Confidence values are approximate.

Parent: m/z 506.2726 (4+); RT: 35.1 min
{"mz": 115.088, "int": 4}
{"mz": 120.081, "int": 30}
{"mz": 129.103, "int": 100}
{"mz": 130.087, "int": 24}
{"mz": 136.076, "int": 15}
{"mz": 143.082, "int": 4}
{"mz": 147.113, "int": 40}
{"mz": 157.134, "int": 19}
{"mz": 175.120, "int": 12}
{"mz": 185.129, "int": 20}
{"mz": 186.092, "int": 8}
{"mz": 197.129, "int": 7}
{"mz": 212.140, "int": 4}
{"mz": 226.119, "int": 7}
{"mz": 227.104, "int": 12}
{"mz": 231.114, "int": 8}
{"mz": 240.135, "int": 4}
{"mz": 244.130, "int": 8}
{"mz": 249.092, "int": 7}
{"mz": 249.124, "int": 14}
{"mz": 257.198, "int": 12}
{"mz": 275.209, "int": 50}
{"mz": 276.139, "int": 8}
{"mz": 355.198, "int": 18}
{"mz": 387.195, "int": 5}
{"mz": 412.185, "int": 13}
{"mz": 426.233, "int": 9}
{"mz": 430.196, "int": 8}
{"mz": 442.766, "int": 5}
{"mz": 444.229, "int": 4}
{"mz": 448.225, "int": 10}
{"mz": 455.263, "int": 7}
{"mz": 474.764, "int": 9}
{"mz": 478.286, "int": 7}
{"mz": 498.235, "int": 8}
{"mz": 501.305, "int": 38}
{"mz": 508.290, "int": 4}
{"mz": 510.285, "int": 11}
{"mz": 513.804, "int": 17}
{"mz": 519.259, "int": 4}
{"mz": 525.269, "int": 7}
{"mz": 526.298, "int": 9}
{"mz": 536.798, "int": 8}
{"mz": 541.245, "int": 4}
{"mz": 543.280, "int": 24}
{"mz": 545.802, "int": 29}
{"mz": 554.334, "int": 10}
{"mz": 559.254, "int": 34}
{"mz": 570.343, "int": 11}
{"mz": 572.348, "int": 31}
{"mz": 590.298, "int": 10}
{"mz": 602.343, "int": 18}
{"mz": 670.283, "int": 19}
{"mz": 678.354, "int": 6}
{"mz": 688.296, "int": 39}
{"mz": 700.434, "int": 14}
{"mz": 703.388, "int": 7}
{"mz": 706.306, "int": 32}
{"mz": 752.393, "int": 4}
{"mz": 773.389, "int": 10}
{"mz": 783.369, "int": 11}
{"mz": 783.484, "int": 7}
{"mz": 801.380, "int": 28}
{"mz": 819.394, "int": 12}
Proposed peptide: EFKGDEILAATM[Oxidation]KAPEKK
Assignment confidence: 99%
Molecular formula: C89H148N22O29S; Intensity explained: 78%; Bonds covered: 10 of 17; Organism: Homo sapiens; Measured neutral mass: 2021.061 Da; Order not shown by the fragments: E1-E6, T11-M12, P15-E16
Assignments:
y1-H2O+ 129.10
y2+ 275.21
y1+ 147.11
b6-H2O+ 688.30
y4+ 501.31
b5-H2O+ 559.25
b6+ 706.31
y5+ 572.35
immonium F 120.08
y10++ 545.80
b7-H2O+ 801.38
y1-NH3+ 130.09
int LA 185.13
int LA-CO 157.13
int PEK 355.20
y11++ 602.34
y10-CH4SO++ 513.80
a2+ 249.12
y6+ 700.43
int PE 227.10
b7+ 819.39
y2-H2O+ 257.20
y9++ 510.29
y11-CH4SO++ 570.34
y5-H2O+ 554.33
int ATM[Oxidation]K 448.23
y8++ 474.76
int KAPE 426.23
int KGDE 430.20
int M[Oxidation]K 276.14
y10-H2O++ 536.80
int AAT 244.13
int TM[Oxidation] 249.09
int AAT-H2O 226.12
y9-CH4SO++ 478.29
y8-CH4SO++ 442.77
int AA 143.08
b4-H2O+ 444.23
int AA-CO 115.09

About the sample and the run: The sample was sourced from Homo sapiens. The protease used was trypsin. The technique used to fragment the peptides was HCD.